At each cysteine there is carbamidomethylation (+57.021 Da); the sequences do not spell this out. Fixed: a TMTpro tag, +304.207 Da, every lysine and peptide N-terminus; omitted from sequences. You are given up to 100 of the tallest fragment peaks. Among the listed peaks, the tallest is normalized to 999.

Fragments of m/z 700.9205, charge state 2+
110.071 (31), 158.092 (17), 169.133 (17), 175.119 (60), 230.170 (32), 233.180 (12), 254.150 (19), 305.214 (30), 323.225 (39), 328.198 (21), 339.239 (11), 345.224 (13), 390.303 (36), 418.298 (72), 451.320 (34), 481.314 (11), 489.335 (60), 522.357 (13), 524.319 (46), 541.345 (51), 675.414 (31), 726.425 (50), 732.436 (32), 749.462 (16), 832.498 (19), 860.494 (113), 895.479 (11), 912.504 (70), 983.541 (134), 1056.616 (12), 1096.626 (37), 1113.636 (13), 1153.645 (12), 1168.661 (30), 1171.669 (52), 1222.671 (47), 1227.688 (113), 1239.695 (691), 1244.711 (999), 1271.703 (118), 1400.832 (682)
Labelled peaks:
175.119 → y1
345.224 → y3
541.345 → y5
726.425 → y7
912.504 → y8
983.541 → y9
418.298 → b1
489.335 → b2
675.414 → b3
732.436 → b4
860.494 → b5
1056.616 → b7
1113.636 → b8
158.092 → y1-NH3
328.198 → y3-NH3
524.319 → y5-NH3
895.479 → y8-NH3
390.303 → a1
832.498 → a5
1400.832 → parent
254.150 → int. PVG
305.214 → intact tag
Candidate: LAWGQPVGLR
Est. probability: 99%
Modified residues: only the fixed ones
Formula: C59[13C]7H106N16[15N]2O15
Share of listed intensity explained: 41%
Neutral mass: 1399.826 Da
Order not shown by the fragments: P6-V7

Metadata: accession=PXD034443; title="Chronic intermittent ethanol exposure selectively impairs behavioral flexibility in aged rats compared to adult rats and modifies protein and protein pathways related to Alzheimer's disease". This sample is of Rattus norvegicus origin. Sample conditions: material: hippocampus; time: young adult (8 weeks old at start); tmt mix: ethanol gavage and water gavage rats; fraction: 18. Enzyme used for proteolysis: trypsin. Acquisition instrument: Q Exactive HF.